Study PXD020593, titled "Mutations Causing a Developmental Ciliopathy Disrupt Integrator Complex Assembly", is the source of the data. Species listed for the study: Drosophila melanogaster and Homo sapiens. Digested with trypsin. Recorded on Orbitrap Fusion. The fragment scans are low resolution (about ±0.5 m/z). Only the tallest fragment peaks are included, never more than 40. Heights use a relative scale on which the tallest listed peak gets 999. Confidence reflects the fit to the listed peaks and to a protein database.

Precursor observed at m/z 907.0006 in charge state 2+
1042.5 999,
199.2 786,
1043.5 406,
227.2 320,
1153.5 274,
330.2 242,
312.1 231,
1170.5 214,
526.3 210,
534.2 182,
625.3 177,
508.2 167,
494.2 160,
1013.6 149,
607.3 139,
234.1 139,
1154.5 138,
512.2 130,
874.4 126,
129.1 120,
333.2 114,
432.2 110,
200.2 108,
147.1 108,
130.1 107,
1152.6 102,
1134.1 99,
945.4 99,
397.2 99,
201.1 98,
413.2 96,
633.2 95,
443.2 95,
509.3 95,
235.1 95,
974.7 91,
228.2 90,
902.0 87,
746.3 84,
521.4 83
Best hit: ESLLTVQPAGALVNLC[Carbamidomethyl]K (99%)
Precursor error: +2.8 ppm | Explained intensity: 54% | Backbone bonds with an ion: 10 of 16 | Protein: RNA cytidine acetyltransferase (l(1)G0020, Q9W3C1) | Location: 235-251 | Species: Drosophila melanogaster | Observed mass: 1811.987 Da | Order not fixed by the main ion series: E1-L3, T5-V6, G10-A11, N14-C16
Labelled peaks:
129.1 y1-18
147.1 y1
312.1 b3-18
330.2 b3
443.2 b4
526.3 b5-18
534.2 y4
625.3 b6-18
633.2 y5
746.3 y6
874.4 y8
945.4 y9
1042.5 y10
1043.5 y10 13C
1152.6 a12 or y11-18
1153.5 y11-17
1154.5 y11-17 13C
1170.5 y11